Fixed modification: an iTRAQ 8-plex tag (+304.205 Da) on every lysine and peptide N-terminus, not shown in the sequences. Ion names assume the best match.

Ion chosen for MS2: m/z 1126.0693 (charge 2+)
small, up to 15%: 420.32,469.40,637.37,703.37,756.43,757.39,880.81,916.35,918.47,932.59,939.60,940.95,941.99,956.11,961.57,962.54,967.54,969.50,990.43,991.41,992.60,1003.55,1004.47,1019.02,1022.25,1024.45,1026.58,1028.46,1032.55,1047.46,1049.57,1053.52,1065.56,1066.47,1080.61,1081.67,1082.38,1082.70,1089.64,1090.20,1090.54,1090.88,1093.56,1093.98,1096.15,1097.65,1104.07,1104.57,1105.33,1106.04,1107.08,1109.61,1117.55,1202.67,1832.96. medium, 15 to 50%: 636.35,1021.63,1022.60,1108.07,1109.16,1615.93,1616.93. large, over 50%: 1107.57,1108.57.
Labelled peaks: no assignments
Rank 1: unassigned
Measured neutral mass: 2250.124 Da

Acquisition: Source organism: Rattus norvegicus. Sample conditions: strain: Sprague Dawley; material: primary neonatal cardiomyocytes; treatment: anti-Flag immunoprecipitation; medium: DMEM/F12 with 10% fetal bovine serum; mixed conditions: 3 Flag-MEF2A transfected and 3 non-transfected control IPs. The sample was digested using trypsin. The measurements used Orbitrap Fusion as the mass spectrometer and CID for fragmentation. MS2 resolution: low (0.5 m/z tolerance).